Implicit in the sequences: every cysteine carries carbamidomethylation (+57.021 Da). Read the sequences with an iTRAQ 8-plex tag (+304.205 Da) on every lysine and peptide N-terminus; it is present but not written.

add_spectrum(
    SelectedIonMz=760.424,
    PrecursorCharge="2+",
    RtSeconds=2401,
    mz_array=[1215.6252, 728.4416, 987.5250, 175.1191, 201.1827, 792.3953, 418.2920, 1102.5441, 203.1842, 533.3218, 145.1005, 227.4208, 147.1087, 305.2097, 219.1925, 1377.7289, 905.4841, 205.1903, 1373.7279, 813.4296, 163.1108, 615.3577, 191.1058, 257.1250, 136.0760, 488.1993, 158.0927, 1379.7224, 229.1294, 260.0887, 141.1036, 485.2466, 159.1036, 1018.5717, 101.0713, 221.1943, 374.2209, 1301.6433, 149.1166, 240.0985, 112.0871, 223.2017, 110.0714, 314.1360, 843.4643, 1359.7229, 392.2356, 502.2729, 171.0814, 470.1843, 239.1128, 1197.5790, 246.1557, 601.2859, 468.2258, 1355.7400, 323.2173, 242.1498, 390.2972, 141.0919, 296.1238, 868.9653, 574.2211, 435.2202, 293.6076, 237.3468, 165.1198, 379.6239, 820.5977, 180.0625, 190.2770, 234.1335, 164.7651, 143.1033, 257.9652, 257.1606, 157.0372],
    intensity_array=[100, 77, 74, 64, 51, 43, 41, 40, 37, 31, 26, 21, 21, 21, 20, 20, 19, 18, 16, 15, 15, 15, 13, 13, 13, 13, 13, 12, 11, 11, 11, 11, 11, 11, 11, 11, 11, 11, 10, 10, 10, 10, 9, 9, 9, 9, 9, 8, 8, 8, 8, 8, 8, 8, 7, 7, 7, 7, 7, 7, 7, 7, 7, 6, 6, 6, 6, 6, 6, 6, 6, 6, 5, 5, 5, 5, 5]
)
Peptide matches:
#1 LDSGDLLQQAR (99%)
PTMs: only the fixed ones | Formula: C57[13C]7H110N19[15N]O22 | Calculated mass: 1518.8309 Da | Intensity explained: 43% | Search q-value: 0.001 | Taxon: Capra hircus | Neutral mass: 1518.833 Da
Annotated peaks:
mz,ion
175.1191,y1
246.1557,y2
374.2209,y3
502.2729,y4
615.3577,y5
728.4416,y6
843.4643,y7
987.5250,y9
1102.5441,y10
418.2920,b1
533.3218,b2
792.3953,b5
905.4841,b6
1018.5717,b7
158.0927,y1-NH3
229.1294,y2-NH3
485.2466,y4-NH3
390.2972,a1
260.0887,DSG internal
101.0713,imm Q
112.0871,imm R-NH3
305.2097,intact tag

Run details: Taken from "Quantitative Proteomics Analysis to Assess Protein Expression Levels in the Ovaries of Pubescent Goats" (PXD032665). The sample comes from Capra hircus. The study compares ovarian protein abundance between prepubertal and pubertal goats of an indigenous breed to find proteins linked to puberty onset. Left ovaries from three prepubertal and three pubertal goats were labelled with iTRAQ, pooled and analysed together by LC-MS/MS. The sample: strain: Anhui white goat; material: ovary; itraq mix: prepubertal and pubertal ovaries. The sample was digested using trypsin. The mass spectrometer used for acquisition was Q Exactive HF.